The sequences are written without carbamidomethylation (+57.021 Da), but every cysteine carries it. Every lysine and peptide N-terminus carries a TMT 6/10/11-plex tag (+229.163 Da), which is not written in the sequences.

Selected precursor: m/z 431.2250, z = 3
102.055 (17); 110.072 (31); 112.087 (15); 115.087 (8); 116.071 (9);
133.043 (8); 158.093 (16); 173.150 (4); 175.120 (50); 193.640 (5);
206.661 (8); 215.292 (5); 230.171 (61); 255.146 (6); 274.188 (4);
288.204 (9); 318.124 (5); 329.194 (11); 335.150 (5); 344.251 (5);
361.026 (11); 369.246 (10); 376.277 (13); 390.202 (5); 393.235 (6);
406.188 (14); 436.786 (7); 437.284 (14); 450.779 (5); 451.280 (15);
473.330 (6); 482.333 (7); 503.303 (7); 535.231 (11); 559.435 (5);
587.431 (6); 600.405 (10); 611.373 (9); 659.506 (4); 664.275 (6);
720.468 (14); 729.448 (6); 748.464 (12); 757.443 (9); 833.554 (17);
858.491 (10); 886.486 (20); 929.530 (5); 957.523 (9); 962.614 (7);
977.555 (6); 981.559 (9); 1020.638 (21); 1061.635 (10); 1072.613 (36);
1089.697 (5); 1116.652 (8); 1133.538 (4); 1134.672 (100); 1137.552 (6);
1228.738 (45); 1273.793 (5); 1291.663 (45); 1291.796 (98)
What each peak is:
y1 175.120
y2 335.150
y3 406.188
y4 535.231
y5 664.275
b1^2 193.640
b4 757.443
b5 886.486
b6 957.523
y1-NH3 158.093
y2-NH3 318.124
b2-NH3 482.333
b3-NH3 611.373
a3 600.405
a4 729.448
a5 858.491
a6 929.530
prec 1291.663
immonium E 102.055
immonium R-NH3 112.087
immonium C(cam) 133.043
cleaved tag 230.171
ID: RLEEEACR
Conf.: 99%
Modifications: only the fixed ones
Monoisotopic mass: 1290.6553 Da
Matched intensity: 36%
Bonds covered: 6 of 7
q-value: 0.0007

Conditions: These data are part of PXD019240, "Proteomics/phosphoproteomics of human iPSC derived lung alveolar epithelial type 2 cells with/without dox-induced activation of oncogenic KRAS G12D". Sample: Homo sapiens. Sample details: strain: iPSC line with NKX2-1 GFP and SFTPC tdTomato reporters; material: iPSC-derived alveolar epithelial type 2 cells; genotype: doxycycline-inducible KRAS G12D in AAVS1; extract: whole proteome; tmt mix: doxycycline vs vehicle. Enzyme: trypsin. The data come from Q Exactive HF-X. Fragment m/z values are singly charged equivalents where a charge could be assigned, and as recorded otherwise.